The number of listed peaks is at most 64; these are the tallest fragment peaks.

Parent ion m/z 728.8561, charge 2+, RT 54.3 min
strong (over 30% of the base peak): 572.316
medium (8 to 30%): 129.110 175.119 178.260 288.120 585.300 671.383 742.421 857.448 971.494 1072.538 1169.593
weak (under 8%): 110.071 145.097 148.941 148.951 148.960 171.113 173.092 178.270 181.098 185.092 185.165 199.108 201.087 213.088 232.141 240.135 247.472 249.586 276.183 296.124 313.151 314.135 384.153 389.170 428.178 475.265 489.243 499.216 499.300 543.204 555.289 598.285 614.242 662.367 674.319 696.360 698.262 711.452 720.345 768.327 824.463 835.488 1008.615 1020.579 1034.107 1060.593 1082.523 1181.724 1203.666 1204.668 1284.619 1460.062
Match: TADPTNDAVPGTAAR
Chance of being right: 99%
Elemental formula: C59H97N19O24; Theoretical neutral mass: 1455.6954 Da; Precursor error: +1.6 ppm; Explained intensity: 72%; Bonds covered: 10 of 14; Protein's organism: Rhizobium etli; Specificity: one end was not made by the enzyme; Stretches of unproven order: T1-A2, G11-A14
Marked peaks: 175.119 (y(1)); 475.265 (y(5)); 572.316 (y(6)); 671.383 (y(7)); 742.421 (y(8)); 857.448 (y(9)); 971.494 (y(10)); 1072.538 (y(11)); 1169.593 (y(12)); 585.300 (y(12)^2+); 1284.619 (y(13)); 173.092 (b(2)); 288.120 (b(3)); 555.289 (y(6)-NH3); 698.262 (b(7)-NH3); 145.097 (a(2)); 720.345 (prec-NH3^2+); 171.113 (internal-AV); 181.098 (internal-PT-H2O); 185.092 (internal-DP-CO); 199.108 (internal-PT); 213.088 (internal-DP); 296.124 (internal-DPT-H2O); 313.151 (internal-PTN); 314.135 (internal-DPT); 428.178 (internal-DPTN); 499.216 (internal-PTNDA); 598.285 (internal-PTNDAV)

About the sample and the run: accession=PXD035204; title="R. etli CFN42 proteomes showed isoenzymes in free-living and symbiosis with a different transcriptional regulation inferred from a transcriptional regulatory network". Origin (species): Rhizobium etli CFN 42. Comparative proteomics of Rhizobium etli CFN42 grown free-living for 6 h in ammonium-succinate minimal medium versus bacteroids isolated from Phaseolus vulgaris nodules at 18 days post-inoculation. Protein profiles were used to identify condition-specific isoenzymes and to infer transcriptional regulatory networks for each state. Sample details: strain: CFN42; material: free-living cells; setting: free-living culture; time: 6 h growth; medium: minimal medium with ammonium chloride and succinate. Proteins were cut into peptides with trypsin. Acquisition details: instrument LTQ, fragmentation HCD.